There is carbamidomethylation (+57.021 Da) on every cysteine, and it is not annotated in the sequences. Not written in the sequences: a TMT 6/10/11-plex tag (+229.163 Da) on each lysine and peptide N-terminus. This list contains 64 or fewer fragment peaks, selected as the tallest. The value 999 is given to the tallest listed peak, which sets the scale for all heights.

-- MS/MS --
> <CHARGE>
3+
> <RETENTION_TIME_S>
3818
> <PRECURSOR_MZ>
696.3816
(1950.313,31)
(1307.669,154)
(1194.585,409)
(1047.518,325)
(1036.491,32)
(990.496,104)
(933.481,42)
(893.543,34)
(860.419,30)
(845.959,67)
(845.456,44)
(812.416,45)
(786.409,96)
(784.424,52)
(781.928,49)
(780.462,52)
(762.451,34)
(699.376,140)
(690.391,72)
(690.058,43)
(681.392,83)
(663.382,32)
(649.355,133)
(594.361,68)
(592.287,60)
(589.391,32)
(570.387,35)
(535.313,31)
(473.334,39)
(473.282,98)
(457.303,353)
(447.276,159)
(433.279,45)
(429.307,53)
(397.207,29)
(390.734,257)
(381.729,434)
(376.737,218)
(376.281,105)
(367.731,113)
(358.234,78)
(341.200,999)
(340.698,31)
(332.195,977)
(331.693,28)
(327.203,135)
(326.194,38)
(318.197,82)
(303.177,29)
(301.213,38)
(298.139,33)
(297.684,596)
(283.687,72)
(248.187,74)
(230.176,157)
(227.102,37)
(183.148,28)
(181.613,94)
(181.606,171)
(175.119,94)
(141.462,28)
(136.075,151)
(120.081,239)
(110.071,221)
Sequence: GAVHSVIFGGFSPEAVAGR, 0.99
Modifications: only the fixed ones
Calculated monoisotopic mass: 2086.1163 Da
Intensity explained: 72%
Cleavages seen: 14 of 18
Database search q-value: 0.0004
Species: Escherichia coli
Termini: one end was not made by the enzyme
Residues whose order the peaks leave open: G1-A2, P13-E14, A15-V16, A17-G18
Interpreted peaks: y1+ 175.119 | y3+ 303.177 | y5+ 473.282 | y7+ 699.376 | y8+ 786.409 | y9+ 933.481 | y10+ 990.496 | y11+ 1047.518 | y12+ 1194.585 | y13+ 1307.669 | b2+ 358.234 | b3+ 457.303 | b4+ 594.361 | b4++ 297.684 | b5+ 681.392 | b5++ 341.200 | b6+ 780.462 | b6++ 390.734 | b7+ 893.543 | b7++ 447.276 | b5-H2O+ 663.382 | b5-H2O++ 332.195 | b6-H2O+ 762.451 | b6-H2O++ 381.729 | a3+ 429.307 | PE internal 227.102 | PEA internal 298.139 | PEAV internal 397.207 | immonium H 110.071 | immonium F 120.081

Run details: Source organism: Escherichia coli. Experimental condition: strain: DH5-alpha; material: cell lysate digest; medium: LB broth. Proteins were proteolysed with trypsin. Data were collected with HCD fragmentation on Orbitrap Fusion.